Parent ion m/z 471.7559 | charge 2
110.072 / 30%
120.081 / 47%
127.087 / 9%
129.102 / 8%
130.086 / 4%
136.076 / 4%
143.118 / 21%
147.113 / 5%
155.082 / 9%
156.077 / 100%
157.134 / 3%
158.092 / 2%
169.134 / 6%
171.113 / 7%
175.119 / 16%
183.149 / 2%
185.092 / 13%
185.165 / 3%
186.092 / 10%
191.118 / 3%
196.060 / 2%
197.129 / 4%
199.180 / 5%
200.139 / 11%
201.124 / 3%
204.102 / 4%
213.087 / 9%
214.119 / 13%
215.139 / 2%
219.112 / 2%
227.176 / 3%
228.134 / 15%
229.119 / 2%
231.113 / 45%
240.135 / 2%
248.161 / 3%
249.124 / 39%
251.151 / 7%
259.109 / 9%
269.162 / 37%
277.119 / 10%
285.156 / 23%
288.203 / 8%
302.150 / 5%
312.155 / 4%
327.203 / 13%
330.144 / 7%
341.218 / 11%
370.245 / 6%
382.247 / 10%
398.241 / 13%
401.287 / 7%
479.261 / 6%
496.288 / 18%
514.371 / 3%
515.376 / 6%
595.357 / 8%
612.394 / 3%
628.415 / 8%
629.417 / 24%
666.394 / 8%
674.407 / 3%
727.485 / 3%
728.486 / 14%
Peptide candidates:
* EFAVNLLH (prob. 99%)
Monoisotopic mass: 941.4971 Da; Matched intensity: 65%; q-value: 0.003; Precursor neutral mass: 941.497 Da; Specificity: one end was not made by the enzyme
Annotated peaks:
- 156.08: y1
- 269.16: y2
- 382.25: y3
- 496.29: y4
- 595.36: y5
- 666.39: y6
- 277.12: b2
- 251.15: y2-H2O
- 479.26: y4-NH3
- 240.14: y4-NH3^2
- 259.11: b2-H2O
- 330.14: b3-H2O
- 249.12: a2
- 143.12: internal AV-CO
- 171.11: internal AV
- 191.12: internal FA-CO
- 199.18: internal LL-CO
- 200.14: internal NL-CO
- 214.12: internal VN
- 219.11: internal FA
- 227.18: internal LL
- 228.13: internal NL
- 285.16: internal AVN
- 327.20: internal VNL
- 341.22: internal NLL
- 398.24: internal AVNL
- 110.07: imm(H)
- 120.08: imm(F)

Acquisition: Species listed for the study: Spodoptera frugiperda and Trichoplusia ni. Protease used: trypsin. Fragment m/z values are singly charged equivalents where a charge could be assigned, and as recorded otherwise.